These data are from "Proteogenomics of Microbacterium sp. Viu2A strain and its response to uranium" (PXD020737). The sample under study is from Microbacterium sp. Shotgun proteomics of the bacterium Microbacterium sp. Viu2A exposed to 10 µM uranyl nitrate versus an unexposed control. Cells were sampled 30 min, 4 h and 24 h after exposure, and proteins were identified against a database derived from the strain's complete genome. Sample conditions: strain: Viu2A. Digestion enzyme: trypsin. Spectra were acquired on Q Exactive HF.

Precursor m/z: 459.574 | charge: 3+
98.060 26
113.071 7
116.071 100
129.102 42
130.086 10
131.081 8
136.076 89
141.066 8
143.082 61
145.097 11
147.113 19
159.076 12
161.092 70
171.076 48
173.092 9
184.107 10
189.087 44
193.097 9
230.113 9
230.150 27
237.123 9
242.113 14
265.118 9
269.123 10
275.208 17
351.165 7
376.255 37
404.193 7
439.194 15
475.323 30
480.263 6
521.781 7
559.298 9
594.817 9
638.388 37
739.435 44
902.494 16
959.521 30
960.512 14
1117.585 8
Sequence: STAGTGYTYVTKK
Estimated confidence: confident, 99%
Formula: C61H97N15O21
Theoretical neutral mass: 1375.6983 Da
Bonds covered: 10 of 12
Protein match: 50S ribosomal protein L33 (rpmG, A0ACD4B5S9)
Location: 16-28
Precursor neutral mass: 1375.700 Da
Stretches of unproven order: S1-T2, G4-T5
Annotation: y1-H2O (129.102), y1-NH3 (130.086), GT-CO internal (131.081), imm Y (136.076), GT-H2O internal (141.066), TA-CO internal (145.097), y1 (147.113), GT internal (159.076), a2 (161.092), b2-H2O (171.076), TA internal (173.092), b2 (189.087), TAG internal (230.113), TK internal (230.150), YT-CO internal (237.123), b3-H2O (242.113), YT internal (265.118), y2 (275.208), y3 (376.255), y4 (475.323), y8++ (480.263), y9-H2O++ (521.781), y10++ (559.298), y11++ (594.817), y5 (638.388), y6 (739.435), y7 (902.494), y8 (959.521), y10 (1117.585)